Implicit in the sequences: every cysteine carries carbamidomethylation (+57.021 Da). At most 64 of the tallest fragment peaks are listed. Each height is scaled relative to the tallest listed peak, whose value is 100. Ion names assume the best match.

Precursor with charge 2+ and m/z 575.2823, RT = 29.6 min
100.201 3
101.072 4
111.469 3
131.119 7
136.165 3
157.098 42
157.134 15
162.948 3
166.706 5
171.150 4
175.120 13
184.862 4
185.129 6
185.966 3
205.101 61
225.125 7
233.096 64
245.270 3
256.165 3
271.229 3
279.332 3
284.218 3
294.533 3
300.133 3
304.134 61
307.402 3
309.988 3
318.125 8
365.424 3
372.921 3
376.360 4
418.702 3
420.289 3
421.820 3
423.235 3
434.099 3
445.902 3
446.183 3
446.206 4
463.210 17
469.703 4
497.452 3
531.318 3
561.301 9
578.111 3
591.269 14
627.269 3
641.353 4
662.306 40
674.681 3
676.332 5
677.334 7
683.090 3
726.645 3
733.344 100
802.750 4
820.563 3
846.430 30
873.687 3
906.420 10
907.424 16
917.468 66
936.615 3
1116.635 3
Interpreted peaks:
y1+: 175.120
y4+: 463.210
y5+: 591.269
y6+: 662.306
y7+: 733.344
y8+: 846.430
y9+: 917.468
b2+: 233.096
b3+: 304.134
y2-NH3+: 318.125
y4-NH3+: 446.183
a2+: 205.101
internal-AI-CO: 157.134
internal-AI: 185.129
internal-AIA: 256.165
immonium Q: 101.072
Sequence: TMAIAAQGACR (confidence 99%)
PTMs: only the fixed ones | Monoisotopic mass: 1148.5430 Da | Precursor mass error: +6.1 ppm | Matched intensity: 69% | Bonds covered: 7 of 10 | Source protein: Obscurin (OBSCN, Q5VST9) | Residues: 2210-2220 | Species: Homo sapiens | Residues the ladder does not order: T1-M2, G8-C10

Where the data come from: The sample originates from Homo sapiens. Experimental condition: clinical group: histologically normal; time: adult; material: heart; extract: basic reversed-phase peptide fractionation; method: basic reversed-phase fractionation, LTQ Orbitrap Velos; fraction: 16. Protease: trypsin. Which fragmentation method? HCD.